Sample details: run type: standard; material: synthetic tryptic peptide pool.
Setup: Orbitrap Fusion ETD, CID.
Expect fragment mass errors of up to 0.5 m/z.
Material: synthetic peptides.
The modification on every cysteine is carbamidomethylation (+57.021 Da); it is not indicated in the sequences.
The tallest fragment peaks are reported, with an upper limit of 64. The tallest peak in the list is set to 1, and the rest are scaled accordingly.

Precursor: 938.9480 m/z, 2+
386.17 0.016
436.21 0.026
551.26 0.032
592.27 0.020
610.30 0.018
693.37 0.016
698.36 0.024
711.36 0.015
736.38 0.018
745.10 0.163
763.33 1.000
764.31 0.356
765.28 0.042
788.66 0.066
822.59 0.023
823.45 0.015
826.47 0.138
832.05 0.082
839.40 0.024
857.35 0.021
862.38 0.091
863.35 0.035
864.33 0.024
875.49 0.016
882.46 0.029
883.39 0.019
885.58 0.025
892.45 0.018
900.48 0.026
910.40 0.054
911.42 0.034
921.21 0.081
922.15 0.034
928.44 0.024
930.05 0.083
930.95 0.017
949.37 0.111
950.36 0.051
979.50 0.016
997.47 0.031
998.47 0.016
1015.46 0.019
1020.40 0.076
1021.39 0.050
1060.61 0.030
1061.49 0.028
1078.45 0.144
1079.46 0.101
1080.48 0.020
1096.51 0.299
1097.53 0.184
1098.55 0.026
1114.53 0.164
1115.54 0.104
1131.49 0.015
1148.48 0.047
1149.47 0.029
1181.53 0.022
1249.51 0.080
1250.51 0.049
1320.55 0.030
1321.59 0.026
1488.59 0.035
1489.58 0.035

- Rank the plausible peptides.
  TISSPAATQASVPDDSSSR (very high, 99%)

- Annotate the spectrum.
  * 436.21 = y4
* 551.26 = y5
* 610.30 = b7-H2O
* 711.36 = b8-H2O
* 745.10 = y15++
* 763.33 = y7
* 764.31 = y7 M+1
* 832.05 = y17++
* 839.40 = b9-H2O
* 857.35 = b9
* 862.38 = y8
* 863.35 = y8 M+1
* 900.48 = a10
* 910.40 = b10-H2O
* 928.44 = b10
* 930.05 = p-H2O++
* 949.37 = y9
* 950.36 = y9 M+1
* 997.47 = b11-H2O
* 1015.46 = b11
* 1020.40 = y10
* 1021.39 = y10 M+1
* 1096.51 = b12-H2O
* 1114.53 = b12
* 1115.54 = b12 M+1
* 1148.48 = y11
* 1149.47 = y11 M+1
* 1249.51 = y12
* 1250.51 = y12 M+1
* 1320.55 = y13
* 1321.59 = y13 M+1
* 1488.59 = y15
* 1489.58 = y15 M+1

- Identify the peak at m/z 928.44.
  m/z 928.44 is labelled b10, which refers to the first 10 residues (TISSPAATQA), charge 1+.

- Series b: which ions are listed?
  b9, b10, b11 and b12.

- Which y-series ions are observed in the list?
  y4, y5, y7, y8, y9, y10, y11, y12, y13, y15 and y17.

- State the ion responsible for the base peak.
  Peak m/z 763.33 -> y7: the last 7 residues (PDDSSSR), charge 1+.